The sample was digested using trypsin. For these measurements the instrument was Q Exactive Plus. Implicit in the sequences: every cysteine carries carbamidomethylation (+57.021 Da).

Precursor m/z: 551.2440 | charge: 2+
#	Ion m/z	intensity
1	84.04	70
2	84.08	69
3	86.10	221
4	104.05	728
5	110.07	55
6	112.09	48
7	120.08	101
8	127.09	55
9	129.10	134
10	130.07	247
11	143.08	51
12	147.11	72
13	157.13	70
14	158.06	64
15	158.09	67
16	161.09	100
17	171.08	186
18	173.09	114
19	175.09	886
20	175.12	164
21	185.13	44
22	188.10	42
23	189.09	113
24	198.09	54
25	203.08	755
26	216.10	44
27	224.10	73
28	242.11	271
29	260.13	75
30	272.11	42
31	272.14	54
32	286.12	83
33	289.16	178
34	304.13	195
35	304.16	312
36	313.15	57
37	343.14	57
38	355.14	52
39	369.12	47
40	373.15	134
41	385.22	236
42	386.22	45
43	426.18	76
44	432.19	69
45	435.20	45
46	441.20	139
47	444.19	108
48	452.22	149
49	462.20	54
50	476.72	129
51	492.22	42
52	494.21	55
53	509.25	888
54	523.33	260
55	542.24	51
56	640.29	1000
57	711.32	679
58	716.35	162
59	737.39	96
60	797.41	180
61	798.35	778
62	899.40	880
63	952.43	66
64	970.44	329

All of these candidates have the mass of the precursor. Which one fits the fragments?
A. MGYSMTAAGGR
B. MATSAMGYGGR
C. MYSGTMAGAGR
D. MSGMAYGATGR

Best fit: B
Matched fragment ions of the b and y series: 3 for A, 12 for B, 2 for C and 2 for D.

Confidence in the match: 99%
Fragment assignments: 104.05 -> Imm-M, 112.09 -> Imm-R-17, 158.09 -> y1-17, 161.09 -> int TS-28, 171.08 -> int TS-18, 173.09 -> int AT, 175.09 -> a2, 175.12 -> y1, 189.09 -> int TS, 203.08 -> b2, 242.11 -> int ATS-18, 260.13 -> int ATS, 272.14 -> y3-17, 286.12 -> b3-18, 289.16 -> y3, 304.13 -> b3, 373.15 -> b4-18, 435.20 -> y4-17, 441.20 -> y9-18^2+, 444.19 -> b5-18, 452.22 -> y4, 462.20 -> b5, 476.72 -> y10-18^2+, 492.22 -> y5-17, 509.25 -> y5, 542.24 -> parent-18^2+, 640.29 -> y6, 711.32 -> y7, 798.35 -> y8, 899.40 -> y9, 952.43 -> y10-18, 970.44 -> y10